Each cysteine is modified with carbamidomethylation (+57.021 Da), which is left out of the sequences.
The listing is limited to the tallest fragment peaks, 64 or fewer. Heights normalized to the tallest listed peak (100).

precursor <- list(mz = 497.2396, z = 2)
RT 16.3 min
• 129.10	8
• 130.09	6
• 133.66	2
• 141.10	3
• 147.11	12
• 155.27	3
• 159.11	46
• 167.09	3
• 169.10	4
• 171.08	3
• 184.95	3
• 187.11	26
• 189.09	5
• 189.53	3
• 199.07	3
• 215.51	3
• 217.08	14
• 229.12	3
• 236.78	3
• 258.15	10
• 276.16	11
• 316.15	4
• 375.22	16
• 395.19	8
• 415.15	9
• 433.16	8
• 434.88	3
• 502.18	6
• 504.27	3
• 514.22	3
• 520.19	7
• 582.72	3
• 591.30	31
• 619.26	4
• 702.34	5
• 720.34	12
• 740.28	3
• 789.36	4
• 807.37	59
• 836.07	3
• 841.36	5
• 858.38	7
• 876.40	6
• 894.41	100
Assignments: [(147.11, "y1"), (276.16, "y2"), (375.22, "y3"), (504.27, "y4"), (591.30, "y5"), (720.34, "y6"), (807.37, "y7"), (894.41, "y8"), (187.11, "b2"), (619.26, "b6"), (129.10, "y1-H2O"), (130.09, "y1-NH3"), (258.15, "y2-H2O"), (702.34, "y6-H2O"), (789.36, "y7-H2O"), (395.19, "y7-H2O++"), (876.40, "y8-H2O"), (169.10, "b2-H2O"), (159.11, "a2"), (189.09, "int. SE-CO"), (199.07, "int. SE-H2O"), (217.08, "int. SE"), (229.12, "int. EV"), (316.15, "int. SEV"), (433.16, "int. SESE")]
Top candidate: VSSESEVEK [99%]
Modifications: none
Molecular formula: C40H68N10O19
Theoretical neutral mass: 992.4662 Da
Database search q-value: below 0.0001
Species: Trichoplusia ni
Stretches of unproven order: none

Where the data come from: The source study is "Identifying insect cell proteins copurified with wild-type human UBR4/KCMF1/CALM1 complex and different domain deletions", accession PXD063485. Sample: Trichoplusia ni. Conditions of this sample: strain: High Five cells; material: purified recombinant human UBR4/KCMF1/CALM1 complex with copurified insect proteins; extract: HisTrap affinity and size-exclusion purification. Digestion was done with trypsin. Peptides were fragmented with HCD and the spectra were recorded on Orbitrap Exploris 480.